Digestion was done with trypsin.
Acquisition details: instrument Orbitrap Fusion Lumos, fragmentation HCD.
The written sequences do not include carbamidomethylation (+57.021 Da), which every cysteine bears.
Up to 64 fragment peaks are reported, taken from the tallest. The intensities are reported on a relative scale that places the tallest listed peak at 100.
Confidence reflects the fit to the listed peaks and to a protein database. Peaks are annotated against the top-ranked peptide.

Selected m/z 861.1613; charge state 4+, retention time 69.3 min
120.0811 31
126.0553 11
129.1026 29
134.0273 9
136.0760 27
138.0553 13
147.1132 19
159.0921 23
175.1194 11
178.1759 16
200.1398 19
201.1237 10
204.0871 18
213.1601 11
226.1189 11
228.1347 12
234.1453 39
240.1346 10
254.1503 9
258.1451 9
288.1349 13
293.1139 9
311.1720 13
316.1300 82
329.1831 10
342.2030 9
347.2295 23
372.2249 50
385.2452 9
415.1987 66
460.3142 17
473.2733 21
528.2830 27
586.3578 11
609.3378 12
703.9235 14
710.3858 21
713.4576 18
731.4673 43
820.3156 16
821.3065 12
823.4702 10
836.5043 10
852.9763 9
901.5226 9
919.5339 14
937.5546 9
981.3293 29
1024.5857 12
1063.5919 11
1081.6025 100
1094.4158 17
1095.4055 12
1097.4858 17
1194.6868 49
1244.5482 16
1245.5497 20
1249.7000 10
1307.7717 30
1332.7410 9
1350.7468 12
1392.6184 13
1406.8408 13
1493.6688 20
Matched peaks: 147.11 -> y1 +K, 234.15 -> y2 +S, 347.23 -> y3 +I, 460.31 -> y4 +L, 731.47 -> y7 +GTL, 919.53 -> y9 +GM, 1063.59 -> y11 +GS, 258.15 -> b2 +KE, 329.18 -> b3 +A, 820.32 -> b7, 129.10 -> y1-18, 713.46 -> y7-18, 901.52 -> y9-18, 240.13 -> b2-18, 311.17 -> b3-18, 228.13 -> int LGG, 385.25 -> int GTLL, 120.08 -> F immonium
Top hit: KEAESCDCLQ(deam)GFQLTHSLGGGTGSGMGTLLISK selected as M+1, probability 15% or KEAESCDCLQGFQ(deam)LTHSLGGGTGSGMGTLLISK selected as M+1, probability 15% or none of these, probability 70%